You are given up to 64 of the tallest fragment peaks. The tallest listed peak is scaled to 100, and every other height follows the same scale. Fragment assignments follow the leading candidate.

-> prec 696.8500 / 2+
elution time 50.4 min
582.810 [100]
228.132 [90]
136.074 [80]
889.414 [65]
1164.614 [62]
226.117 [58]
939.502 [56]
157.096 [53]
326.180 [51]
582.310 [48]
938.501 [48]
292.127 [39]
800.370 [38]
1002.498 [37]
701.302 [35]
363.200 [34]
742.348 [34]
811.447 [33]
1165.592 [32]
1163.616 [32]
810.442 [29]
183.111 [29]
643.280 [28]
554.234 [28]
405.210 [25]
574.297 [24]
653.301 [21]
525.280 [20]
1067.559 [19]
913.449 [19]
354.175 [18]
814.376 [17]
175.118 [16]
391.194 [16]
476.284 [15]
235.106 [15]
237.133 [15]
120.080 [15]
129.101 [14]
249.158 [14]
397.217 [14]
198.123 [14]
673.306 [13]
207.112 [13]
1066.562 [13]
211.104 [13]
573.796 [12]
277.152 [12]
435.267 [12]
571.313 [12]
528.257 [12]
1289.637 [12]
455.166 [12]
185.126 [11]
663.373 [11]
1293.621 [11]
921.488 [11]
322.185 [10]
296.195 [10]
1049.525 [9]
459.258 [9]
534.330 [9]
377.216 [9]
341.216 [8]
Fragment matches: y3+ (326.180), y4+ (397.217), y5+ (528.257), y6+ (643.280), y7+ (742.348), y8+ (889.414), y9+ (1002.498), y12+ (1293.621), b2+ (157.096), b3+ (228.132), b4+ (391.194), a2+ (129.101), a4+ (363.200), internal-GAY (292.127), internal-GAYL (405.210), internal-DMAH (455.166), immonium F (120.080), immonium Y (136.074)
Putative peptide: VGAYLFVDMAHVA
Match confidence: almost certain, 99%
Elemental formula: C65H97N15O17S; Theoretical neutral mass: 1391.6908 Da; Precursor mass error: -3.8 ppm; Matched intensity: 37%; Bonds covered: 10 of 12; Precursor neutral mass: 1391.685 Da

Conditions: The digesting enzyme was trypsin. For these measurements the instrument was Orbitrap Exploris 480 and fragmentation was done by HCD.